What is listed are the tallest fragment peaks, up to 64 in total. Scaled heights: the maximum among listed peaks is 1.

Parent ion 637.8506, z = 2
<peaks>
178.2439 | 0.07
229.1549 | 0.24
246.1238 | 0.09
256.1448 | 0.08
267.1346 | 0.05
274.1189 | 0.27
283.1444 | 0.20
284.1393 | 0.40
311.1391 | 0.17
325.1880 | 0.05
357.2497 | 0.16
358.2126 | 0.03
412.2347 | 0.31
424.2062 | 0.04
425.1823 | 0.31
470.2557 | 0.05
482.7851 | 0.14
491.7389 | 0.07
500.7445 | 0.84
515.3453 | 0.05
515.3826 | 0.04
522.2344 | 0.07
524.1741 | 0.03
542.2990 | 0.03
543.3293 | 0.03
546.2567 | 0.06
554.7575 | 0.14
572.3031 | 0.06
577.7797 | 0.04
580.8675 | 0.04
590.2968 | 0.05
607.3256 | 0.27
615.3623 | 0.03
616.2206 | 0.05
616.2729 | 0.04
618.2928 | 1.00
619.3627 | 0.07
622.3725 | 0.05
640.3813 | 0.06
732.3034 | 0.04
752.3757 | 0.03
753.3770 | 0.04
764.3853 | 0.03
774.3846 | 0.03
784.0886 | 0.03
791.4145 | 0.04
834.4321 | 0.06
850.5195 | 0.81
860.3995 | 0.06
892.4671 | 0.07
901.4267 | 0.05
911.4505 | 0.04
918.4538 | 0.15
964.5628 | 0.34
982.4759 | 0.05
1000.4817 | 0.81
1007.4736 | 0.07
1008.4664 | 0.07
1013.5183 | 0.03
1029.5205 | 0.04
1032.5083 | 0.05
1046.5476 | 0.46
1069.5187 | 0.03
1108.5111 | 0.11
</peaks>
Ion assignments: 229.1549 y_2 | 357.2497 y_3 | 543.3293 y_4 | 640.3813 y_5 | 850.5195 y_7 | 964.5628 y_8 | 482.7851 y_8++ | 311.1391 b_2 | 425.1823 b_3 | 522.2344 b_4 | 918.4538 b_7 | 1046.5476 b_8 | 572.3031 b_9++ | 618.2928 b_5-NH3 | 901.4267 b_7-NH3 | 1029.5205 b_8-NH3 | 283.1444 a_2 | 256.1448 int PW-CO | 284.1393 int PW | 325.1880 int NPI | 412.2347 int PWK | 622.3725 int PIPWK
Candidate: FYNPIPWKPI (prob. 99%)
Modifications: none | Chemical formula: C66H91N13O13 | Mass error: +0.6 ppm | Intensity explained: 56% | Bonds covered: 8 of 9 | Taxon: Homo sapiens | Measured neutral mass: 1273.687 Da | Order not fixed by the main ion series: F1-Y2

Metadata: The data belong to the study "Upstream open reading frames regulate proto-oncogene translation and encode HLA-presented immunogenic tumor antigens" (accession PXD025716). Sample species: Homo sapiens. The sample: material: CD34-enriched hematopoietic progenitor cells from mobilized blood; clinical group: benign (no hematological malignancy); extract: HLA class I peptides (W6/32 immunoaffinity); method: nano-LC-MS/MS, Orbitrap Fusion Lumos, CID, positive. Keep in mind that nobody digested this sample with a protease before measuring it. The data were collected using CID fragmentation.